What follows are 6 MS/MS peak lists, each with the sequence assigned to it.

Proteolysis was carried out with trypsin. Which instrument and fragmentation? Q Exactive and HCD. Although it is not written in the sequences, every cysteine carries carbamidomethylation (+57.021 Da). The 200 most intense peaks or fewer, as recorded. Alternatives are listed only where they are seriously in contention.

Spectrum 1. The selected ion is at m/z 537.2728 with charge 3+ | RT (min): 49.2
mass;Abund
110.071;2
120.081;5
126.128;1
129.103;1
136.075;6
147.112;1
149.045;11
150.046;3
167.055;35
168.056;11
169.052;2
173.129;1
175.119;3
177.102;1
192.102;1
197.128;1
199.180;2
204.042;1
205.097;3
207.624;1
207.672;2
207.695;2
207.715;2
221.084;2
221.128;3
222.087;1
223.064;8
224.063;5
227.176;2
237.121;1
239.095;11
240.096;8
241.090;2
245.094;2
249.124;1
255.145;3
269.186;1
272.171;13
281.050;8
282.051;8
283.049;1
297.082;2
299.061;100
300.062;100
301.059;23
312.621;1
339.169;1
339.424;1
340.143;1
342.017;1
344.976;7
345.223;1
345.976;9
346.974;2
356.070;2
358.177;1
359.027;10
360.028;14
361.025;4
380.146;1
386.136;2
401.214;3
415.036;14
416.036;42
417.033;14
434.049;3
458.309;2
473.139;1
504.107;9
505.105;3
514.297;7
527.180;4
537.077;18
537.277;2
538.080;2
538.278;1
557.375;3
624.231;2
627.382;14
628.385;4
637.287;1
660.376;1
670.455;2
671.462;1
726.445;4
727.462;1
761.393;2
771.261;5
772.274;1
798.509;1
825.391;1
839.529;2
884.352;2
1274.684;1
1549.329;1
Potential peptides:
1) YTDM[Oxidation]PM[Oxidation]LVLLEPR (probable, 90%)
Theoretical neutral mass: 1608.7892 Da
Share of listed intensity explained: 12%
Peak labels: 175.119 = y1; 272.171 = y2; 401.214 = y3; 514.297 = y4; 627.382 = y5; 726.445 = y6; 839.529 = y7; 380.146 = b3; 527.180 = b4; 624.231 = b5; 771.261 = b6; 884.352 = b7; 255.145 = y2-NH3; 192.102 = y3-H2O(2+); 237.121 = a2; 136.075 = Y immonium; 628.385 = y5 13C

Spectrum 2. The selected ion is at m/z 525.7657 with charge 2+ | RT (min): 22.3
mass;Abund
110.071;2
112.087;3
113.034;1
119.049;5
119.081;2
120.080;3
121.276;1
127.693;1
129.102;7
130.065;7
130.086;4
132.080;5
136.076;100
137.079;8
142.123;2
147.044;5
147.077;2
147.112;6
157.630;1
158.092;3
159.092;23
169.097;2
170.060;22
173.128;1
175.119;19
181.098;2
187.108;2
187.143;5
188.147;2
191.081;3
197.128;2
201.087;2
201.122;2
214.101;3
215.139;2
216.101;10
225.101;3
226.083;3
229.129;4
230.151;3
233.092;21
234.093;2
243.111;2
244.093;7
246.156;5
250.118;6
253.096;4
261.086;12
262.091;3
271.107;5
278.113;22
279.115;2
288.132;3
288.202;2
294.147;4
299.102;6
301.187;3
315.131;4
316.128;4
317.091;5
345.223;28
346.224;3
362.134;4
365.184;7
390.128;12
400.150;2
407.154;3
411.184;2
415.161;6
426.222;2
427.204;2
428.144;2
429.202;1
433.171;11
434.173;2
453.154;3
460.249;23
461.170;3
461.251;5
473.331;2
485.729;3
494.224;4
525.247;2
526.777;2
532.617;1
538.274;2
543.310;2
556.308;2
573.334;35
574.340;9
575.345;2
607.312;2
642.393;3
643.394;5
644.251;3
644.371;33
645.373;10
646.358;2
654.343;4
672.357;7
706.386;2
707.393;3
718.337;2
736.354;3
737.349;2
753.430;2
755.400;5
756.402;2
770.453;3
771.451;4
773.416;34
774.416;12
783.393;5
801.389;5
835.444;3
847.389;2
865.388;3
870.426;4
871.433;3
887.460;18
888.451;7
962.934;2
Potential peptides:
1) YNEALDVAR (confident, 99%)
Theoretical neutral mass: 1049.5142 Da
Share of listed intensity explained: 57%
Peak labels: 175.119 = y1; 246.156 = y2; 345.223 = y3; 460.249 = y4; 573.334 = y5; 644.371 = y6; 773.416 = y7; 887.460 = y8; 278.113 = b2; 407.154 = b3; 158.092 = y1-NH3; 229.129 = y2-NH3; 556.308 = y5-NH3; 755.400 = y7-H2O; 870.426 = y8-NH3; 261.086 = b2-NH3; 390.128 = b3-NH3; 461.170 = b4-NH3; 250.118 = a2; 201.087 = int(EA); 226.083 = int(NE-H2O); 244.093 = int(NE); 315.131 = int(NEA); 112.087 = R-NH3 immonium; 136.076 = Y immonium; 137.079 = Y immonium 13C; 262.091 = b2-NH3 13C; 279.115 = b2 13C; 346.224 = y3 13C; 461.251 = y4 13C; 574.340 = y5 13C; 575.345 = y5 13C2; 645.373 = y6 13C; 756.402 = y7-H2O 13C; 774.416 = y7 13C; 871.433 = y8-NH3 13C

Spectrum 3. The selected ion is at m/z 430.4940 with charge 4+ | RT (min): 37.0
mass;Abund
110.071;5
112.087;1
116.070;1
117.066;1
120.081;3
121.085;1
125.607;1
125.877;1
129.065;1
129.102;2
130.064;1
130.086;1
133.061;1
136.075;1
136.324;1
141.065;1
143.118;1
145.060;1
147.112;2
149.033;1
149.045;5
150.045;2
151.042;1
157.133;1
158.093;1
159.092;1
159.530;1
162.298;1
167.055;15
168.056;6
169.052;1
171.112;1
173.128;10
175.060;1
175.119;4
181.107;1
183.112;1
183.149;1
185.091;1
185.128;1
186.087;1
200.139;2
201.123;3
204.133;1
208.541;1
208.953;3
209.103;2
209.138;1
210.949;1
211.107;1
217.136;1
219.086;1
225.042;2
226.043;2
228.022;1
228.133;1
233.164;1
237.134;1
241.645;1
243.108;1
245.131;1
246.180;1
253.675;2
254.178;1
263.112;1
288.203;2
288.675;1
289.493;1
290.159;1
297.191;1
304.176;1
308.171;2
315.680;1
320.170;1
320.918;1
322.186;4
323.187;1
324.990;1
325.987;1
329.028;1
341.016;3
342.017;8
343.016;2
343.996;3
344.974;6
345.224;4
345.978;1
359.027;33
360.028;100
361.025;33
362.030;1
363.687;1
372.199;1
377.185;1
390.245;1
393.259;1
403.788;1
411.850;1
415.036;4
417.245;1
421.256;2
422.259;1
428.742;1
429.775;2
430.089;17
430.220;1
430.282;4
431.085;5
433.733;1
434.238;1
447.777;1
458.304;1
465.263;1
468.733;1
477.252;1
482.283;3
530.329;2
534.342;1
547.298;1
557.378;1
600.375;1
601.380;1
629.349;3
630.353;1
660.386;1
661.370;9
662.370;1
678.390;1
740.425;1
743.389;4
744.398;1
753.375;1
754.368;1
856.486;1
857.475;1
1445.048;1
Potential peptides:
1) LAHVLSGANLNFHGLR (probable, 90%)
Theoretical neutral mass: 1717.9376 Da
Share of listed intensity explained: 13%
Peak labels: 175.119 = y1; 288.203 = y2; 345.224 = y3; 482.283 = y4; 241.645 = y4(2+); 629.349 = y5; 743.389 = y6; 372.199 = y6(2+); 856.486 = y7; 428.742 = y7(2+); 185.128 = b2; 322.186 = b3; 421.256 = b4; 534.342 = b5; 678.390 = b7; 158.093 = y1-NH3; 363.687 = y6-NH3(2+); 477.252 = y8-NH3(2+); 304.176 = b3-H2O; 660.386 = b7-H2O; 157.133 = a2; 393.259 = a4; 110.071 = H immonium; 112.087 = R-NH3 immonium; 120.081 = F immonium; 121.085 = F immonium 13C; 323.187 = b3 13C; 422.259 = b4 13C; 630.353 = y5 13C; 744.398 = y6 13C

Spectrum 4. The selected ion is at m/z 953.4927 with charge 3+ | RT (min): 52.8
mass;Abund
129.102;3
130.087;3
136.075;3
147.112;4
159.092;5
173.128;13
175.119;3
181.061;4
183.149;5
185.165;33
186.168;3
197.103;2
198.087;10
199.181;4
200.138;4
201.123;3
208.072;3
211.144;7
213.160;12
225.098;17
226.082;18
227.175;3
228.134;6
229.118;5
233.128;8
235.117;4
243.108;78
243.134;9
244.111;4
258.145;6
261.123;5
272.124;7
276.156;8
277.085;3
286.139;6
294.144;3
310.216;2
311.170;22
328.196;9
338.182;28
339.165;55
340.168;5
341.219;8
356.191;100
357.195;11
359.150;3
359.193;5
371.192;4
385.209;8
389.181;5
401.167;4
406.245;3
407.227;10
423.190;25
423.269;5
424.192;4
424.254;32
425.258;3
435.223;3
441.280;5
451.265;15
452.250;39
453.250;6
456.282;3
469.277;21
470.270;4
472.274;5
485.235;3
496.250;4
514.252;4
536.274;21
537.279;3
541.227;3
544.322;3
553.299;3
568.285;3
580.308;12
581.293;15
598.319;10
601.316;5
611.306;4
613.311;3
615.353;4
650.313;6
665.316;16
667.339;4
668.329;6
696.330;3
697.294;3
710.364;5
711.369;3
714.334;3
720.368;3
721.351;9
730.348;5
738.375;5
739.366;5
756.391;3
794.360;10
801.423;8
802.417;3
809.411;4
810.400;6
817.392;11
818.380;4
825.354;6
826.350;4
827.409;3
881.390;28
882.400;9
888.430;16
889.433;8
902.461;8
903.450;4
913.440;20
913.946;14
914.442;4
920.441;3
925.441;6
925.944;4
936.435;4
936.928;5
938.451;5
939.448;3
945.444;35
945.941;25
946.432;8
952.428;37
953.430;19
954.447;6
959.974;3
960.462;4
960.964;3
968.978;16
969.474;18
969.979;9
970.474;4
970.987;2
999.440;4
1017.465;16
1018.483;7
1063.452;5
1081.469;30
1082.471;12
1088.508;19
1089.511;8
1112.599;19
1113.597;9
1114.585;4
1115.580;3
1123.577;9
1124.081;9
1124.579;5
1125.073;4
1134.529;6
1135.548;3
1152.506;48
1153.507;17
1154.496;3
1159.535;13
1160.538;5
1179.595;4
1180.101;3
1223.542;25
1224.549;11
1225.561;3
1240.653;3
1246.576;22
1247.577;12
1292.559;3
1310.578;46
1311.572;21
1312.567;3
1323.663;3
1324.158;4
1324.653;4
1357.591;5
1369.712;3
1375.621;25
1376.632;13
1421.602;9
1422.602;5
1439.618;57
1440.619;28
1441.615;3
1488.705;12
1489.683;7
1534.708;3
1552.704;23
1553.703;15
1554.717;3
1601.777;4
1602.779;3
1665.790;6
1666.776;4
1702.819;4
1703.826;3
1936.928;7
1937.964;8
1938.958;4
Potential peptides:
1) VIGDVEPLVPHGEFEQPLTGEALQQR (probable, 90%)
Theoretical neutral mass: 2857.4610 Da
Share of listed intensity explained: 15%
Peak labels: 175.119 = y1; 544.322 = y4; 615.353 = y5; 801.423 = y7; 902.461 = y8; 1112.599 = y10; 1240.653 = y11; 1369.712 = y12; 1702.819 = y15; 920.441 = y16(2+); 1936.928 = y17; 968.978 = y17(2+); 1123.577 = y20(2+); 1323.663 = y24(2+); 213.160 = b2; 385.209 = b4; 613.311 = b6; 710.364 = b7; 959.974 = y17-H2O(2+); 960.462 = y17-NH3(2+); 1114.585 = y20-H2O(2+); 1179.595 = y21-NH3(2+); 598.319 = b12-H2O(2+); 913.440 = b17-H2O(2+); 185.165 = a2; 186.168 = a2 13C; 711.369 = b7 13C; 913.946 = b17-H2O(2+) 13C; 914.442 = b17-H2O(2+) 13C2; 960.964 = y17-NH3(2+) 13C; 969.474 = y17(2+) 13C; 969.979 = y17(2+) 13C2; 970.474 = y17(2+) 13C3; 1113.597 = y10 13C; 1124.081 = y20(2+) 13C; 1124.579 = y20(2+) 13C2; 1125.073 = y20(2+) 13C3; 1180.101 = y21-NH3(2+) 13C; 1324.158 = y24(2+) 13C; 1324.653 = y24(2+) 13C2; 1703.826 = y15 13C

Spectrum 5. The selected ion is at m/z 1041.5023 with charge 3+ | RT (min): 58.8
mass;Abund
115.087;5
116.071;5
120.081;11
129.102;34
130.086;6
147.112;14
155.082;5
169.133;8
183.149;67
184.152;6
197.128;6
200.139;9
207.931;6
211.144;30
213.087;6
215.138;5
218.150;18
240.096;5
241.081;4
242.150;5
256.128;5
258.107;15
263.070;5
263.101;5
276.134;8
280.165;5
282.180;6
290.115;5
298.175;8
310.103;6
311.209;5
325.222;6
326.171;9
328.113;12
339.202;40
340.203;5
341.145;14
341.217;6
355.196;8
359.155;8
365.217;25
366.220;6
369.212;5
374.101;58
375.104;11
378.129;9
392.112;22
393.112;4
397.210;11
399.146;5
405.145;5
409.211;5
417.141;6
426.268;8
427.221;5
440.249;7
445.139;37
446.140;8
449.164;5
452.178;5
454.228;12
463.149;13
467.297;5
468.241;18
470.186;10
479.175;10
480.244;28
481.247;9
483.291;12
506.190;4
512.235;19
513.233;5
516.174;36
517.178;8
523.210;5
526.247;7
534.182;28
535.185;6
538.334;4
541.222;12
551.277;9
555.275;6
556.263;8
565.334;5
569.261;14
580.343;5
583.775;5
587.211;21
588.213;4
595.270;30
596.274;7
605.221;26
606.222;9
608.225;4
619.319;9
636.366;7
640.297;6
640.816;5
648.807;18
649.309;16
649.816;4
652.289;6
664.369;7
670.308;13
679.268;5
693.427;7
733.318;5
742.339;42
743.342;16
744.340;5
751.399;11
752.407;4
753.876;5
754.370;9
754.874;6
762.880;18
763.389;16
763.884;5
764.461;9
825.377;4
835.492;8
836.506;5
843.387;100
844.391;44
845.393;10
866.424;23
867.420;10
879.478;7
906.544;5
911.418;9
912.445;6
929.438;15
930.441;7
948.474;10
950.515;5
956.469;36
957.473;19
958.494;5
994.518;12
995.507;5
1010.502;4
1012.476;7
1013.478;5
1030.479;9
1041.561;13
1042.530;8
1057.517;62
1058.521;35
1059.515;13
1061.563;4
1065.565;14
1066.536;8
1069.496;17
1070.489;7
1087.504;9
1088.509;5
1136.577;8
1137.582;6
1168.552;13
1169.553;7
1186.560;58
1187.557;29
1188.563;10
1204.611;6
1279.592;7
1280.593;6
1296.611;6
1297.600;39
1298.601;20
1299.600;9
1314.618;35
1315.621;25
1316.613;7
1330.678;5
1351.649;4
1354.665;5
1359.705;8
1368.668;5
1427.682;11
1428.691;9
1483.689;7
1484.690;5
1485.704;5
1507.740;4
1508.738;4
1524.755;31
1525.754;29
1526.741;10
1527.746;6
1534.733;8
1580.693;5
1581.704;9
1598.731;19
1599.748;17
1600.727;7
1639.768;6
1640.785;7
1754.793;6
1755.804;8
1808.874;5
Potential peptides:
1) EDM[Oxidation]AAAKPVTGPLADDPIQETITFDDFAK (confident, 99%)
Theoretical neutral mass: 3121.4802 Da
Share of listed intensity explained: 79%
Peak labels: 147.112 = y1; 218.150 = y2; 365.217 = y3; 480.244 = y4; 595.270 = y5; 742.339 = y6; 843.387 = y7; 956.469 = y8; 1057.517 = y9; 1186.560 = y10; 1314.618 = y11; 1524.755 = y13; 762.880 = y13(2+); 1639.768 = y14; 1754.793 = y15; 1330.678 = y25(2+); 392.112 = b3; 463.149 = b4; 534.182 = b5; 605.221 = b6; 733.318 = b7; 929.438 = b9; 1030.479 = b10; 1087.504 = b11; 1368.668 = b14; 1598.731 = b16; 1808.874 = b18; 129.102 = y1-H2O; 130.086 = y1-NH3; 200.139 = y2-H2O; 825.377 = y7-H2O; 1168.552 = y10-H2O; 1296.611 = y11-H2O; 1297.600 = y11-NH3; 648.807 = y11-H2O(2+); 1507.740 = y13-NH3; 753.876 = y13-H2O(2+); 754.370 = y13-NH3(2+); 328.113 = b3-CH4SO; 374.101 = b3-H2O; 445.139 = b4-H2O; 470.186 = b5-CH4SO; 516.174 = b5-H2O; 541.222 = b6-CH4SO; 587.211 = b6-H2O; 911.418 = b9-H2O; 1012.476 = b10-H2O; 1069.496 = b11-H2O; 583.775 = b12-H2O(2+); 640.816 = b13-NH3(2+); 1351.649 = b14-NH3; 1534.733 = b16-CH4SO; 1581.704 = b16-NH3; 506.190 = a5; 1059.515 = a11; 155.082 = int(GP); 169.133 = int(PV-CO); 183.149 = int(PL-CO); 197.128 = int(PV); 211.144 = int(PL); 213.087 = int(DP); 215.138 = int(TI); 240.096 = int(QE-H2O); 242.150 = int(IQ); 256.128 = int(TGP); 258.107 = int(QE); 263.070 = int(DM[Oxidation]); 263.101 = int(FD); 280.165 = int(PVT-H2O); 282.180 = int(PLA); 290.115 = int(M[Oxidation]AA); 298.175 = int(PVT); 325.222 = int(KPV); 326.171 = int(DPI); 339.202 = int(PIQ); 341.145 = int(QET-H2O); 355.196 = int(PVTG); 359.155 = int(QET); 369.212 = int(TGPL); 378.129 = int(FDD); 397.210 = int(PLAD); 405.145 = int(DM[Oxidation]AA); 426.268 = int(KPVT); 449.164 = int(DDFA); 454.228 = int(DPIQ); 468.241 = int(PIQE); 479.175 = int(TFDD); 512.235 = int(PLADD); 565.334 = int(PVTGPL); 120.081 = F immonium; 184.152 = int(PL-CO) 13C; 340.203 = int(PIQ) 13C; 366.220 = y3 13C; 375.104 = b3-H2O 13C; 393.112 = b3 13C; 446.140 = b4-H2O 13C; 481.247 = y4 13C; 513.233 = int(PLADD) 13C; 517.178 = b5-H2O 13C; 535.185 = b5 13C; 588.213 = b6-H2O 13C; 596.274 = y5 13C; 606.222 = b6 13C; 649.309 = y11-H2O(2+) 13C; 649.816 = y11-H2O(2+) 13C2; 743.342 = y6 13C; 744.340 = y6 13C2; 754.874 = y13-NH3(2+) 13C; 763.389 = y13(2+) 13C; 763.884 = y13(2+) 13C2; 844.391 = y7 13C; 845.393 = y7 13C2; 930.441 = b9 13C; 957.473 = y8 13C; 1013.478 = b10-H2O 13C; 1058.521 = y9 13C; 1088.509 = b11 13C; 1169.553 = y10-H2O 13C; 1187.557 = y10 13C; 1188.563 = y10 13C2; 1298.601 = y11-NH3 13C; 1299.600 = y11-NH3 13C2; 1315.621 = y11 13C; 1508.738 = y13-NH3 13C; 1525.754 = y13 13C; 1599.748 = b16 13C; 1640.785 = y14 13C; 1755.804 = y15 13C

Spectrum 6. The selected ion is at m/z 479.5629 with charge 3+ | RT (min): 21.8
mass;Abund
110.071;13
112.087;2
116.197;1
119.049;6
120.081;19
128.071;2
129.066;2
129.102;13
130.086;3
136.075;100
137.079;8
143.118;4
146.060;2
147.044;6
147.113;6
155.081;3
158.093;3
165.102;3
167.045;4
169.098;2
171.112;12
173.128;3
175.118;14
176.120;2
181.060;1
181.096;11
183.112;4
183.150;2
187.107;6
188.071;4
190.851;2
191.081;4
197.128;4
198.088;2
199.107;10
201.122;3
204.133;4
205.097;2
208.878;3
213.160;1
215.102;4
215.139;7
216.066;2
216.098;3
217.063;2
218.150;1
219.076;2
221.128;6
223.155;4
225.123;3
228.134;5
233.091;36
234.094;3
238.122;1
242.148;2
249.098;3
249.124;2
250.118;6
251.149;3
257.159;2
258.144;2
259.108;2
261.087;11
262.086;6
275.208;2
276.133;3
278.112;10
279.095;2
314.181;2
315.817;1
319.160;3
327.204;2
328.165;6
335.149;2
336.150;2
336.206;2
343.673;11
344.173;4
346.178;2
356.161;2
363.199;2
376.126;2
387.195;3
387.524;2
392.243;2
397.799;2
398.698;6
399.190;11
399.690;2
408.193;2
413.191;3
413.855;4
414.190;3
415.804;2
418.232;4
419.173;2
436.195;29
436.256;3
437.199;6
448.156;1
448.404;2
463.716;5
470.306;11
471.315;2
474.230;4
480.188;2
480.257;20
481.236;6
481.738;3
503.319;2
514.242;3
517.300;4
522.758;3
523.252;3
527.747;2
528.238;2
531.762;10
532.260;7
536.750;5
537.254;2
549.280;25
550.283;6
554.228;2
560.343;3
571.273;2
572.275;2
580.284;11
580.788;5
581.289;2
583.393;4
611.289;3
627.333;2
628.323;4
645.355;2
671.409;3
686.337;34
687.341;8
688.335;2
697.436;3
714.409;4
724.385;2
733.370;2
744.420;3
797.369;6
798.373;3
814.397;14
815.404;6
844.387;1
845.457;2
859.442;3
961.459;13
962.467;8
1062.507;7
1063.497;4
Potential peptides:
1) YNPTFQHITCR (confident, 99%)
Theoretical neutral mass: 1435.6667 Da
Share of listed intensity explained: 64%
Peak labels: 175.118 = y1; 335.149 = y2; 436.195 = y3; 549.280 = y4; 686.337 = y5; 343.673 = y5(2+); 814.397 = y6; 961.459 = y7; 481.236 = y7(2+); 1062.507 = y8; 531.762 = y8(2+); 580.284 = y9(2+); 387.195 = y9(3+); 278.112 = b2; 158.093 = y1-NH3; 419.173 = y3-NH3; 797.369 = y6-NH3; 398.698 = y6-H2O(2+); 399.190 = y6-NH3(2+); 522.758 = y8-H2O(2+); 523.252 = y8-NH3(2+); 571.273 = y9-H2O(2+); 261.087 = b2-NH3; 250.118 = a2; 171.112 = int(PT-CO); 181.096 = int(PT-H2O); 197.128 = int(IT-H2O); 199.107 = int(PT); 215.139 = int(IT); 221.128 = int(TF-CO); 223.155 = int(HI-CO); 249.124 = int(TF); 251.149 = int(HI); 262.086 = int(TC); 276.133 = int(FQ); 413.191 = int(FQH); 474.230 = int(PTFQ); 480.257 = int(QHIT); 514.242 = int(TFQH); 611.289 = int(PTFQH); 110.071 = H immonium; 112.087 = R-NH3 immonium; 120.081 = F immonium; 136.075 = Y immonium; 137.079 = Y immonium 13C; 176.120 = y1 13C; 344.173 = y5(2+) 13C; 399.690 = y6-NH3(2+) 13C; 437.199 = y3 13C; 481.738 = y7(2+) 13C; 532.260 = y8(2+) 13C; 550.283 = y4 13C; 580.788 = y9(2+) 13C; 581.289 = y9(2+) 13C2; 687.341 = y5 13C; 798.373 = y6-NH3 13C; 815.404 = y6 13C; 962.467 = y7 13C